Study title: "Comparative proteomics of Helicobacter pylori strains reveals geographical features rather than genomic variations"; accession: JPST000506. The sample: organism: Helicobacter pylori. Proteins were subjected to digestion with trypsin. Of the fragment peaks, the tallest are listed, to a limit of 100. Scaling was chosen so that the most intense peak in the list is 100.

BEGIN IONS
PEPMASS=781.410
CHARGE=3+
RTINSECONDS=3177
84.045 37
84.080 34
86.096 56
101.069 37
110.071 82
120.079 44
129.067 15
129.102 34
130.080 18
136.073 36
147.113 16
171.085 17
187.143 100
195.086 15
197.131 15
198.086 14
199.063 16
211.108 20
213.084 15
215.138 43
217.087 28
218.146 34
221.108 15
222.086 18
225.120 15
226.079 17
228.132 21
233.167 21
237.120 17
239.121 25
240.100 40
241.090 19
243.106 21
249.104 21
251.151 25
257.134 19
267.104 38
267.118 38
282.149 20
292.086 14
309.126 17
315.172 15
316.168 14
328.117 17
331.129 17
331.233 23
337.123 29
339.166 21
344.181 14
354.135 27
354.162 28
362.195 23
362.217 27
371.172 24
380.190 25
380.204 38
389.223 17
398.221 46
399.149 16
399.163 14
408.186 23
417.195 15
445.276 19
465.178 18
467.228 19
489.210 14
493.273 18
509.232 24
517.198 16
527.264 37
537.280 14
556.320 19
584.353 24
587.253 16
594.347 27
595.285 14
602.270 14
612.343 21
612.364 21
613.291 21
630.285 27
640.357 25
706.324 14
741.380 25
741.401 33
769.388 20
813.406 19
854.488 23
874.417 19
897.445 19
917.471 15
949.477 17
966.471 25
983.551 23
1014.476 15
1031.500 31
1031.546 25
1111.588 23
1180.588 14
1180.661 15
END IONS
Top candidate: TLFIHELEQSLNSEQQNLAK [high, 99%]
Modifications: none; Calculated mass: 2341.1914 Da; Bonds covered: 13 of 19
Fragment annotation:
m/z 187.143: a2
m/z 110.071: Imm-H
m/z 86.096: Imm-L/I
m/z 398.221: int(FIH)
m/z 120.079: Imm-F
m/z 215.138: b2
m/z 527.264: int(FIHE)
m/z 84.045: Imm-E-H2O
m/z 101.069: y2-NH3^2
m/z 129.102: y1-H2O
m/z 84.080: Imm-K-NH3
m/z 218.146: y2
m/z 741.401: b6
m/z 1031.500: y9
m/z 594.347: b5-H2O
m/z 362.217: b3
m/z 380.190: int(IHE)
m/z 509.232: int(HELE)
m/z 371.172: int(QQN)
m/z 584.353: a5
m/z 362.195: b6-H2O^2
m/z 983.551: b8
m/z 331.233: y3
m/z 854.488: b7
m/z 1111.588: b9
m/z 612.343: b5
m/z 445.276: y4
m/z 556.320: y5-NH3
m/z 813.406: y7-NH3
m/z 493.273: int(IHEL)
m/z 331.129: int(NSE)
m/z 949.477: b16^2
m/z 147.113: y1
m/z 197.131: b2-H2O
m/z 917.471: y8
m/z 1014.476: y9-NH3
m/z 315.172: int(SLN)
m/z 1180.588: b10-H2O